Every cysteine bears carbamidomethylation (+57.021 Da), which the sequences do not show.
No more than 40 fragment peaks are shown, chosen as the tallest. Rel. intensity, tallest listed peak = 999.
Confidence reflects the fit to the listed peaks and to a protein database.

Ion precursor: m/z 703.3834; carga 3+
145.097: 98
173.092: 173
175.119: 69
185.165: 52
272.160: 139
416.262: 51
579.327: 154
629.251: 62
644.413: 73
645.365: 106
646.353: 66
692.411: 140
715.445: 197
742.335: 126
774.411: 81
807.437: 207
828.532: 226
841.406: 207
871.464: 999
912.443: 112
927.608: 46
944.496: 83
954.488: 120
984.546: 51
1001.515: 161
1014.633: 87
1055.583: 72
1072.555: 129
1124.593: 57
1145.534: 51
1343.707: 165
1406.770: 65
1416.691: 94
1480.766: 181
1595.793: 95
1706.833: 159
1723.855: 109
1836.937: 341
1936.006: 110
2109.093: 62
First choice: VLPQGSGSDLVALPEGAIQTR
Reliability: 90%
Chemical formula: C91H154N26O31
Monoisotopic mass: 2107.1273 Da
Precursor mass error: +0.5 ppm
Explained intensity: 33%
Cleavages seen: 8 of 20
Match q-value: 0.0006
Measured neutral mass: 2107.128 Da
Residues whose order the peaks leave open: V1-D9, G16-T20
Fragment assignments:
175.119: y1
185.165: a2
645.365: y6
774.411: y7
841.406: b9
871.464: y8
954.488: b10
984.546: y9
1055.583: y10
1124.593: b12

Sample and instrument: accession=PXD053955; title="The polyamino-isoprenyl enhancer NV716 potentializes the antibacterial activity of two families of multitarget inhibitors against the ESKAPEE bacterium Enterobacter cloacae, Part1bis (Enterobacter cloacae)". The sample analysed here came from Enterobacter cloacae. Experimental condition: strain: ATCC 23355; material: cell lysate; extract: streptavidin enrichment of click-labelled proteins. The proteins underwent trypsin digestion. The data come from Q Exactive Plus. These are deconvoluted peaks, so an ion of higher charge, the precursor included, can appear at its 1+ m/z.